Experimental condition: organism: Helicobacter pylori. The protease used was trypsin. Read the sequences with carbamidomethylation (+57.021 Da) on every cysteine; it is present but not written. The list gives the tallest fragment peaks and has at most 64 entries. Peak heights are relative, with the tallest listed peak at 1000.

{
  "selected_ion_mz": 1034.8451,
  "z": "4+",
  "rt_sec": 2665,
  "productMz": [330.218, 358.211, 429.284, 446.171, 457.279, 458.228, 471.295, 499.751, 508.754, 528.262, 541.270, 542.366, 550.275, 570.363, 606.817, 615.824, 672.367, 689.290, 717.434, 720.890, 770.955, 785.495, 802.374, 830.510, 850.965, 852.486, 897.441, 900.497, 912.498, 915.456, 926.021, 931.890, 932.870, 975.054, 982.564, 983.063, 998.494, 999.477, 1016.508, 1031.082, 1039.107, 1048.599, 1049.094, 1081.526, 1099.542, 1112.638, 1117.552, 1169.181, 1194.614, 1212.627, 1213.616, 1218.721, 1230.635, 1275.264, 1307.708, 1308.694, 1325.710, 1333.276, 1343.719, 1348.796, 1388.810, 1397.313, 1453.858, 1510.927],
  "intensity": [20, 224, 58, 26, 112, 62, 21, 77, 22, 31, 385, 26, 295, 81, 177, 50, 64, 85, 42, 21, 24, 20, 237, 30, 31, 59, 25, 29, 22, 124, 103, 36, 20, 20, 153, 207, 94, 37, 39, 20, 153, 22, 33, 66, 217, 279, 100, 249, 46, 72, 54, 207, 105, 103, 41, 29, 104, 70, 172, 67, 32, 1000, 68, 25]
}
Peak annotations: 912.50 -> y7, 770.96 -> y12^2+, 852.49 -> y13^2+ +Y, 926.02 -> y14^2+ +F, 982.56 -> y15^2+ +I, 1039.11 -> y16^2+ +L, 1112.64 -> y17^2+ +F, 1169.18 -> y18^2+ +L, 1218.72 -> y19^2+ +V, 1333.28 -> y21-17^2+, 358.21 -> internal-LPF, 457.28 -> internal-LPFV, 471.30 -> internal-LLPF, 983.06 -> y15^2+ isotope
Best candidate: M[Oxidation]GQIKEILTTLLPFVVLFLIFYFLIVRPQRQQQK
Confidence in the match: good
Next best: none in contention
Modified residues: oxidation on M1 | Calculated mass: 4135.3788 Da | Precursor error: -6.6 ppm | Matched intensity: 29% | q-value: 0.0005 | Precursor neutral mass: 4135.351 Da